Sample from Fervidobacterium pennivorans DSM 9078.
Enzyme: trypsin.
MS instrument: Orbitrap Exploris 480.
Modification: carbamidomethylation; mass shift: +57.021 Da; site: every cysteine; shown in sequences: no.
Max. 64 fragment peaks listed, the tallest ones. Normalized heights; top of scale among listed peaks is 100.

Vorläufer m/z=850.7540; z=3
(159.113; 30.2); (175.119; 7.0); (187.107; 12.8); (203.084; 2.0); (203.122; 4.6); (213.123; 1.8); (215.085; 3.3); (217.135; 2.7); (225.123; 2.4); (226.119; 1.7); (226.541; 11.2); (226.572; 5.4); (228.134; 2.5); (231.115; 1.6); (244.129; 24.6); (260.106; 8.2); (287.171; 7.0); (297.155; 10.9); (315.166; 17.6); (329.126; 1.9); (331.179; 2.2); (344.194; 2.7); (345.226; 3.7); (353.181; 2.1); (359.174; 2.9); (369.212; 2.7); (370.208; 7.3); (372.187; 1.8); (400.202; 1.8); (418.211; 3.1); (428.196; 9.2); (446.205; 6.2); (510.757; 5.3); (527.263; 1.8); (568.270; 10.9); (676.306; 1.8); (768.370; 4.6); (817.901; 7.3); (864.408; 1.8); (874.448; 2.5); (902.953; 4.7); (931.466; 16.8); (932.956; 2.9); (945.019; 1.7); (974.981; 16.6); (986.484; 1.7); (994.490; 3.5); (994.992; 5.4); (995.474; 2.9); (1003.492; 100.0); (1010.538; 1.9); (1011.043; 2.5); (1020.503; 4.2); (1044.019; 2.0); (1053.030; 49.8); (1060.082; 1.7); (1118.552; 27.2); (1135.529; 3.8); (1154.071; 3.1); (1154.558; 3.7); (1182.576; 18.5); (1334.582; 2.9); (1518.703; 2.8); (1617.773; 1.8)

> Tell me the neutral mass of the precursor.
From (m/z − 1.00728) × 3 we get 2549.240 Da.

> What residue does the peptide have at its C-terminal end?
Arginine, written R.

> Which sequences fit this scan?
SVGAMVGSGGIVAITDDRCMVEVAR (confidence 0.99)

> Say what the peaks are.
1003.492: y19++, 1053.030: y20++, 159.113: a2, 1118.552: y21++, 244.129: b3, 1182.576: y23++, 315.166: b4, 931.466: y17++, 974.981: y18++, 187.107: b2, 297.155: b4-H2O, 568.270: y9++, 428.196: b5-H2O, 260.106: internal GAM, 817.901: y14++, 175.119: y1, 287.171: y5++, 446.205: b5, 994.992: y19-H2O++ isotope, 510.757: y8++, 902.953: y16++, 203.122: internal MV-CO, 768.370: y13++, 1020.503: y8, 1135.529: y9, 345.226: y3, 994.490: y19-H2O++, 1154.071: y22++, 418.211: a5, 359.174: internal VGAM, 1334.582: y11-NH3, 1518.703: y13-NH3, 228.134: internal VGA, 874.448: y15++, 1044.019: y20-H2O++, 203.084: internal AM, 527.263: b6-H2O, 864.408: y7, 676.306: y11++, 1617.773: y14-NH3, 226.119: b3-H2O, 231.115: internal MV

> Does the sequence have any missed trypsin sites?
1; cleavage was missed after R18.

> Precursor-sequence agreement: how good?
Referenced to the computed m/z of 850.7539, the error is +0.1 ppm.